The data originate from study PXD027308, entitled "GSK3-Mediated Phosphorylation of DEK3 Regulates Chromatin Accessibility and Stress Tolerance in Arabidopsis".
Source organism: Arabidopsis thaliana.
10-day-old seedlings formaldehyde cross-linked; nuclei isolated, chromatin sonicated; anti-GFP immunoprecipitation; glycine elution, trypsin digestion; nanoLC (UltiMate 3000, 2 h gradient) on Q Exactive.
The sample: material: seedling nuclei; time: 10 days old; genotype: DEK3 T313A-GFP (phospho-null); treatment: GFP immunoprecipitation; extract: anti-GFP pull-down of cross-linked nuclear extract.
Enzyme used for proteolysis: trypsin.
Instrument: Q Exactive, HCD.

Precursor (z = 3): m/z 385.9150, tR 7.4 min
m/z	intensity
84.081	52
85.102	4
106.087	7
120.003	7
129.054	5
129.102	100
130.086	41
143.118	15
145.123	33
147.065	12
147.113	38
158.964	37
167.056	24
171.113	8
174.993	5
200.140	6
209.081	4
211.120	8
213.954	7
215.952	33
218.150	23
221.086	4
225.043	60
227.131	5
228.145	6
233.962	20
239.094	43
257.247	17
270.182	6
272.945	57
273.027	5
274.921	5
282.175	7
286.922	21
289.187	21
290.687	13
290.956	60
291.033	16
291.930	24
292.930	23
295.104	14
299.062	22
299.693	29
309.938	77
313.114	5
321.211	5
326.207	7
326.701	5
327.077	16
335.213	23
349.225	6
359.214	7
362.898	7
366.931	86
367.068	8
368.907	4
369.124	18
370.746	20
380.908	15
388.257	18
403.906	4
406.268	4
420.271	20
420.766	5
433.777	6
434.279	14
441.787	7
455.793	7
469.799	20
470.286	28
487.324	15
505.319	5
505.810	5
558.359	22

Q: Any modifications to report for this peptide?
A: Negative.

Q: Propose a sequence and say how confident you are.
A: ARNKKAVVAAK [0.99]

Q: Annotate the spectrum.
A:
147.11,y1
218.15,y2
289.19,y3
388.26,y4
487.32,y5
558.36,y6
228.15,b2
470.29,b4
299.69,b5++
335.21,b6++
434.28,b8++
469.80,b9++
505.32,b10++
129.10,y1-H2O
130.09,y1-NH3
200.14,y2-H2O
211.12,b2-NH3
227.13,b4-NH3++
290.69,b5-H2O++
326.21,b6-H2O++
326.70,b6-NH3++
270.18,int. AVV
84.08,immonium K-NH3